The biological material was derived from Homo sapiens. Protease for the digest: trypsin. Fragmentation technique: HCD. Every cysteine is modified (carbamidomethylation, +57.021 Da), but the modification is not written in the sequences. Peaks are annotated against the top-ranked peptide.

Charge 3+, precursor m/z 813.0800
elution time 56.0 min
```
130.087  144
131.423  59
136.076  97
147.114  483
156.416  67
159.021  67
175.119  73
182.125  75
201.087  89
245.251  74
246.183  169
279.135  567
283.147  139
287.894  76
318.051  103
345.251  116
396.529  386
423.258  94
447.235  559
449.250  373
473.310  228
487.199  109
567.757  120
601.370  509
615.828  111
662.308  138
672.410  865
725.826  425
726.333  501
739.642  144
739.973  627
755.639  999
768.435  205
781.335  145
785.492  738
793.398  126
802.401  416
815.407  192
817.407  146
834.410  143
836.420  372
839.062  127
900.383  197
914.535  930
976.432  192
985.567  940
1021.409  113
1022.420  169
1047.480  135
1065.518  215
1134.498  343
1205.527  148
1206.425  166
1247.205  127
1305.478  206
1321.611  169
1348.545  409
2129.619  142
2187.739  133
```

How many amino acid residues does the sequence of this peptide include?
23 amino acid residues.

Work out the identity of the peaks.
mz,ion
147.114,y1
246.183,y2
345.251,y3
473.310,y4
601.370,y5
672.410,y6
785.492,y7
914.535,y8
985.567,y9
615.828,y11 2+
449.250,b4
1321.611,b13
130.087,y1-NH3
793.398,y15-NH3 2+
836.420,y16-H2O 2+
201.087,internal AE
487.199,internal PSGMN

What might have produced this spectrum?
[Acetyl]-VHGLPTTSPSGMNMAELAQQVVK (0.99)

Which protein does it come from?
Transcription factor EB (TFEB, P19484), residues 325 to 347.

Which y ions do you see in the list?
y1, y2, y3, y4, y5, y6, y7, y8, y9 and y11.

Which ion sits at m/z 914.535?
The peak at m/z 914.535 comes from y8, that is, the last 8 residues (ELAQQVVK), charge 1+.